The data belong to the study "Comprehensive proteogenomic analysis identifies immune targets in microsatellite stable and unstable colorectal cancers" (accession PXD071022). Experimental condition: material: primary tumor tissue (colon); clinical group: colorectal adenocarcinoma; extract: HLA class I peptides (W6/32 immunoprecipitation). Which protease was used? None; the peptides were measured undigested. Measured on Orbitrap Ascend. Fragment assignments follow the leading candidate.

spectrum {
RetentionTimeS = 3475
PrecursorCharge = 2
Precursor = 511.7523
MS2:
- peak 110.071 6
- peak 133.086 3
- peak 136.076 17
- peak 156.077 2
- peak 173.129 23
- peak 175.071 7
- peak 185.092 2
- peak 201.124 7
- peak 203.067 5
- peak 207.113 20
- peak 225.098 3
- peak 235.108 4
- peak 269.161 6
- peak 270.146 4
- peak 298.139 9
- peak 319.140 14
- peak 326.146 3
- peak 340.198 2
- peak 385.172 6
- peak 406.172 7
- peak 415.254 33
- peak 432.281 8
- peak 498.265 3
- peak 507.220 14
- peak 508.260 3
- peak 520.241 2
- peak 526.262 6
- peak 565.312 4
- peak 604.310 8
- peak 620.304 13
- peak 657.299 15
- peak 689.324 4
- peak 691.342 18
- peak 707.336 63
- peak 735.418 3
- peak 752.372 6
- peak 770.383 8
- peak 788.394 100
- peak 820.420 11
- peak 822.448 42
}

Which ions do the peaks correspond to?
imm. H at 110.071, imm. Y at 136.076, a2+ at 207.113, b2+ at 235.108, y2+ at 269.161, y3+ at 340.198, b5+ at 520.241, y5+ at 604.310, int. PSTYAH at 657.299, y6+ at 691.342, y7-H2O+ at 770.383, y7+ at 788.394

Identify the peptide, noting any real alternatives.
YAPSTYAHL
How sure: firm
Probably mixed in: DSISITSHY, charge 2, m/z 511.74; its peaks: b2+ at 203.067, y2+ at 319.140, y3+ at 406.172, y4+ at 507.220, y5+ at 620.304, y6+ at 707.336, y7+ at 820.420